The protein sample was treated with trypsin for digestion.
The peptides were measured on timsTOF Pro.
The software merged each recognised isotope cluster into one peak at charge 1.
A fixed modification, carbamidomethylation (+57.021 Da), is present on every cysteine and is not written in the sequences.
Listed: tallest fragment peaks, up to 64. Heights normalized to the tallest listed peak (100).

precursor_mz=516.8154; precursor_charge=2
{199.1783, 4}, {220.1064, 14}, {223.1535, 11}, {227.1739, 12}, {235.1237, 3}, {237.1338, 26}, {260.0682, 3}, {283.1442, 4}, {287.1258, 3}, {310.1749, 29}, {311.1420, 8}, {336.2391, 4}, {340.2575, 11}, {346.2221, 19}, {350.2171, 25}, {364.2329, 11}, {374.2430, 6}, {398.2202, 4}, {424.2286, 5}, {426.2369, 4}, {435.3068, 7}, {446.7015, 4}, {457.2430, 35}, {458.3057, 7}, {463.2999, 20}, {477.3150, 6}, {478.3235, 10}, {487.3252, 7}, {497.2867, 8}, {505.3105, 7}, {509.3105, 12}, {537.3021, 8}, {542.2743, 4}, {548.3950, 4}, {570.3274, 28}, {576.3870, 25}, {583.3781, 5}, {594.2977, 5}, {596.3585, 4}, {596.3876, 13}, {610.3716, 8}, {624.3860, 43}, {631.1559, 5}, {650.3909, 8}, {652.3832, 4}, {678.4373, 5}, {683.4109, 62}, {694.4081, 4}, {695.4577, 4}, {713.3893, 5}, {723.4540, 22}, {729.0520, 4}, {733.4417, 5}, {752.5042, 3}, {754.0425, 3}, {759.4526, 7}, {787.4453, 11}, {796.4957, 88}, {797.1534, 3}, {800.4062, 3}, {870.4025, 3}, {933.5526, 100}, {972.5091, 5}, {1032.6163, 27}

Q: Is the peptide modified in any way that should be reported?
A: Negative.

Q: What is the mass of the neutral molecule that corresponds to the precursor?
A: (m/z − 1.00728) × 2 = 1031.616 Da.

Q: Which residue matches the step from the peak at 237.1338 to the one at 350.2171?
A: It works out to 113.0833, which fits leucine or isoleucine (L/I) (residue mass 113.0841).

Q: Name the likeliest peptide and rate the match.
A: VHILLFYK
Posterior probability: 99%

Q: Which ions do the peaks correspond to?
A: 310.17: y2 | 457.24: y3 | 570.33: y4 | 683.41: y5 | 796.50: y6 | 933.55: y7 | 237.13: b2 | 350.22: b3 | 463.30: b4 | 576.39: b5 | 723.45: b6 | 435.31: a4 | 695.46: a6 | 1032.62: precursor | 199.18: int(IL-CO) | 227.17: int(IL) | 340.26: int(ILL) | 364.23: int(HIL) | 374.24: int(LLF) | 477.32: int(HILL) | 487.33: int(ILLF) | 537.30: int(LLFY)

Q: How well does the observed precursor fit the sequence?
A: From the calculated m/z, 516.8157, an error of -0.5 ppm follows.

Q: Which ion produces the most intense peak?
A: The peak at m/z 933.5526 comes from y7, that is, the last 7 residues (HILLFYK), charge 1+.